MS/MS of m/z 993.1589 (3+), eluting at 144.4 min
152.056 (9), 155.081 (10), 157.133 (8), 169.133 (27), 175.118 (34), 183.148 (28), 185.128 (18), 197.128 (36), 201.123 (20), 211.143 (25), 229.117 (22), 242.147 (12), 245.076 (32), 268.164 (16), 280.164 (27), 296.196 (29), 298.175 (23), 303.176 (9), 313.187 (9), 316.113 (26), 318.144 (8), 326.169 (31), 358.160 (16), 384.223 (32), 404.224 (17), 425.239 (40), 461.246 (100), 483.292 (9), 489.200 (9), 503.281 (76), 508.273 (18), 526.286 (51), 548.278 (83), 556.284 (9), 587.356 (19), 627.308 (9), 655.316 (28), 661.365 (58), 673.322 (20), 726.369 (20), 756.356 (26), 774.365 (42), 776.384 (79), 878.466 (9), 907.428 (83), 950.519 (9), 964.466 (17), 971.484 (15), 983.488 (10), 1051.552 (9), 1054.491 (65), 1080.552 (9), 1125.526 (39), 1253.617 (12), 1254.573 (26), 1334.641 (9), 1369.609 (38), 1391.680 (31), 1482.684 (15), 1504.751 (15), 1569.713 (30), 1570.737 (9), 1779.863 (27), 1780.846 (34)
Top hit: ALMDELTPVVEPLSLDEAFMDLSGTQR
Match probability: 99%
PTMs: none; Molecular formula: C129H209N31O45S2; Monoisotopic mass: 2976.4460 Da; Precursor error: +3.0 ppm; Share of listed intensity explained: 75%; Backbone bonds with an ion: 18 of 26; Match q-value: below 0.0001; From protein: DNA polymerase IV (dinB, Q5LND1)
Marked peaks: 157.133 [a(2)], 169.133 [internal-PV-CO], 175.118 [y(1)], 183.148 [internal-PL-CO], 185.128 [b(2)], 197.128 [internal-PV], 201.123 [internal-LS], 211.143 [internal-PL], 229.117 [internal-VE], 245.076 [internal-DE], 280.164 [internal-TPV-H2O], 296.196 [internal-PVV], 298.175 [internal-TPV], 303.176 [y(2)], 316.113 [internal-DEA], 326.169 [internal-VEP], 358.160 [internal-DEL], 404.224 [y(3)], 425.239 [internal-PVVE], 461.246 [y(4)], 489.200 [internal-LMDE], 526.286 [internal-PLSLD], 548.278 [y(5)], 655.316 [b(6)-H2O], 661.365 [y(6)], 673.322 [b(6)], 756.356 [b(7)-H2O], 774.365 [b(7)], 776.384 [y(7)], 907.428 [y(8)], 1051.552 [b(10)-H2O], 1054.491 [y(9)], 1125.526 [y(10)], 1254.573 [y(11)], 1369.609 [y(12)], 1482.684 [y(13)], 1569.713 [y(14)], 1779.863 [y(16)]

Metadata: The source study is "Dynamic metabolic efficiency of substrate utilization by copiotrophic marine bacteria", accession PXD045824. Species listed for the study: Alteromonas macleodii and Ruegeria pomeroyi DSS-3. Experimental condition: strain: DSS-3; material: cells; medium: glucose + acetate. Cleavage enzyme: trypsin. Instrument of acquisition: Orbitrap Fusion.